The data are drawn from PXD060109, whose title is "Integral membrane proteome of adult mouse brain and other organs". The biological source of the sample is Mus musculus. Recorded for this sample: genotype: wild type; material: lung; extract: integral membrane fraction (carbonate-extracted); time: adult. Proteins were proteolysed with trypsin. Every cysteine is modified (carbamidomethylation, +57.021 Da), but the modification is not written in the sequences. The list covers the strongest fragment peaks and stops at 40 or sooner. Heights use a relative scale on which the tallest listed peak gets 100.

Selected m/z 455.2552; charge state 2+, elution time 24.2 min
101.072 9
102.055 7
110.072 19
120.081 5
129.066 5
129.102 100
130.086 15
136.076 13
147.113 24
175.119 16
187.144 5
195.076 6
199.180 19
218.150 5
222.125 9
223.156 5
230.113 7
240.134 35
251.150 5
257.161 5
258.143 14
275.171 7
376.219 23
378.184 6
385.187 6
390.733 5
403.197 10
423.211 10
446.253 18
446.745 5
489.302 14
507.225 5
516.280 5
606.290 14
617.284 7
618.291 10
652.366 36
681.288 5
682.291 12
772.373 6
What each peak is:
  147.113 y1+ +K
  275.171 y2+ +Q
  376.219 y3+ +T
  489.302 y4+ +L
  652.366 y5+ +Y
  390.733 y6++ +K
  258.143 b2+ +EK
  129.102 y1-H2O+
  130.086 y1-NH3+
  257.161 y2-H2O+
  240.134 b2-H2O+
  403.197 b3-H2O+
  516.280 b4-H2O+
  102.055 a1+
  446.253 parent-H2O++
  446.745 parent-NH3++
  230.113 TQ internal
  101.072 Imm-Q
  136.076 Imm-Y
ID: EKYLTQK (prob. 95%)
Precursor mass error: -1.0 ppm
Explained intensity: 67%
Bonds covered: 6 of 6
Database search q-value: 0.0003
Observed mass: 908.496 Da
Order not fixed by the main ion series: none